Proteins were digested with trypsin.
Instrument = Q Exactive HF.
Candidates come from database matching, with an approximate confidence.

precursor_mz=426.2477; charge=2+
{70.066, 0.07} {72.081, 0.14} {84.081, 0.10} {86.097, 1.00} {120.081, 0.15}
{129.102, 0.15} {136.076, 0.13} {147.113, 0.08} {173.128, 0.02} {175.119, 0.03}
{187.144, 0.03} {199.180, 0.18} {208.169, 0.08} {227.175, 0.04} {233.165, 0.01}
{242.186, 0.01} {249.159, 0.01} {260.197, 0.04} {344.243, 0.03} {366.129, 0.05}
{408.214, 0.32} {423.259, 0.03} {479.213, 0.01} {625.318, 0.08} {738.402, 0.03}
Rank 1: IISDYIK (30%); LISDYLK (30%); LLSDYIK (30%)
Observed mass: 850.481 Da
Fragment matches, assuming the first: imm. K-NH3 (84.081), imm. L/I (86.097), y1-H2O (129.102), imm. Y (136.076), y1 (147.113), a2 (199.180), b2 (227.175), y2-H2O (242.186), y2 (260.197), SDY internal (366.129), y3 (423.259), ISDY internal (479.213), y5 (625.318), y6 (738.402)